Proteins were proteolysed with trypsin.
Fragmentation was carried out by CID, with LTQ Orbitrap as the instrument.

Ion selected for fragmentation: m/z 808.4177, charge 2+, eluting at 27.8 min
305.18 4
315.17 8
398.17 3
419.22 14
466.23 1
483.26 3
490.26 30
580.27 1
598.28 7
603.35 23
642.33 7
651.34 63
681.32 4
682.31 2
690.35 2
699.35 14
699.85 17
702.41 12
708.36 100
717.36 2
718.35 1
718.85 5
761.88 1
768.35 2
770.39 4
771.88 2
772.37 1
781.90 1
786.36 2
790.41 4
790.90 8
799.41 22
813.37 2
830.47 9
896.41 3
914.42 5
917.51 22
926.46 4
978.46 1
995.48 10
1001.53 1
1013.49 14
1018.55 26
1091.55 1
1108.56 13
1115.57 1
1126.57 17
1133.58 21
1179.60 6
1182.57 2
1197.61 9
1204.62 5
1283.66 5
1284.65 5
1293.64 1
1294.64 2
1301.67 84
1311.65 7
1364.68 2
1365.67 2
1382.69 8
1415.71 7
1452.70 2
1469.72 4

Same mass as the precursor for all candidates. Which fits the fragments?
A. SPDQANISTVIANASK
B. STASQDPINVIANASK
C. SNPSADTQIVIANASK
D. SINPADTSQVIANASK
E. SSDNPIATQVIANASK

Answer: D (SINPADTSQVIANASK). b and y ions with a match: 13 for A, 12 for B, 12 for C, 25 for D and 14 for E.

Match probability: 99%
Annotation: y14^2+ (708.36), y13 (1301.67), y13^2+ (651.34), y5 (490.26), y10 (1018.55), y6 (603.35), precursor-H2O^2+ (799.41), y9 (917.51), y11 (1133.58), b11 (1126.57), y14-NH3^2+ (699.85), b10 (1013.49), y4 (419.22), b11-H2O (1108.56), y7 (702.41), b10-H2O (995.48), y8 (830.47), b12 (1197.61), b14 (1382.69), b3 (315.17), b13 (1311.65), y13-H2O^2+ (642.33), y14 (1415.71), b6 (598.28), b12-H2O (1179.60), b9 (914.42), y13-NH3 (1284.65), y12 (1204.62), y13-H2O (1283.66), b15 (1469.72), y3 (305.18), b7-H2O (681.32), b9-H2O (896.41), b5 (483.26), internal NPAD (398.17), b14-NH3 (1365.67), b8-H2O (768.35), b7-NH3 (682.31), b8 (786.36), b14-H2O (1364.68), b13-NH3 (1294.64), b15-NH3 (1452.70), b13-H2O (1293.64), y11-H2O (1115.57), b5-NH3 (466.23), y10-NH3 (1001.53), b6-H2O (580.27)